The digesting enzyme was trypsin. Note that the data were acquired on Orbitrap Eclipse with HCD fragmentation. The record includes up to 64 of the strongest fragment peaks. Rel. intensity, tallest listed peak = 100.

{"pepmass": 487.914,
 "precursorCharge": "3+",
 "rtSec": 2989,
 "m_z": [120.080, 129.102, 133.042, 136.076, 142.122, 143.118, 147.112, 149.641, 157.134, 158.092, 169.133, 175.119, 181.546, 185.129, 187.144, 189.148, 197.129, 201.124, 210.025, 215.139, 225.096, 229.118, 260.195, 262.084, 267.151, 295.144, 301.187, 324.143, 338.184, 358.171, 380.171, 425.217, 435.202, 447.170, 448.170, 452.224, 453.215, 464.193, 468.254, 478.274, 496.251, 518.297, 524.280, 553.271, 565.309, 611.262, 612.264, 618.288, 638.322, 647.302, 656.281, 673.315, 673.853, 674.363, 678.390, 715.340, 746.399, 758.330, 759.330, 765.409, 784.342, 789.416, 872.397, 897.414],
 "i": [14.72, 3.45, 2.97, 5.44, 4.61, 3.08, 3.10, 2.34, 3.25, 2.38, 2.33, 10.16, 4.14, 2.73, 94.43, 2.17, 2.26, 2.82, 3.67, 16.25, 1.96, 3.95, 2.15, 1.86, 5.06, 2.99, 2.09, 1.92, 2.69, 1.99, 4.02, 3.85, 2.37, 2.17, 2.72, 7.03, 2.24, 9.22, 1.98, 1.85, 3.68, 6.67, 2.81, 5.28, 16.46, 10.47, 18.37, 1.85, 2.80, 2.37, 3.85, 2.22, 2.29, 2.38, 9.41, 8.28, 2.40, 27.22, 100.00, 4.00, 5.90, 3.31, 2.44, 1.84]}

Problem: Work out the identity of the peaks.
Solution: 136.08 [imm Y] | 158.09 [y1-NH3] | 175.12 [y1] | 225.10 [b2] | 338.18 [y2] | 425.22 [b4] | 435.20 [y3-NH3] | 452.22 [y3] | 468.25 [a5] | 496.25 [b5] | 553.27 [b6] | 565.31 [y4] | 656.28 [b7] | 678.39 [y5] | 784.34 [b8] | 789.42 [y6-NH3] | 897.41 [b9]

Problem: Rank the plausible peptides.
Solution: HSSLAGCQIINYR (99%)

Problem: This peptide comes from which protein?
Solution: Clathrin heavy chain 1 (CLTC, Q00610), residues 145 to 157.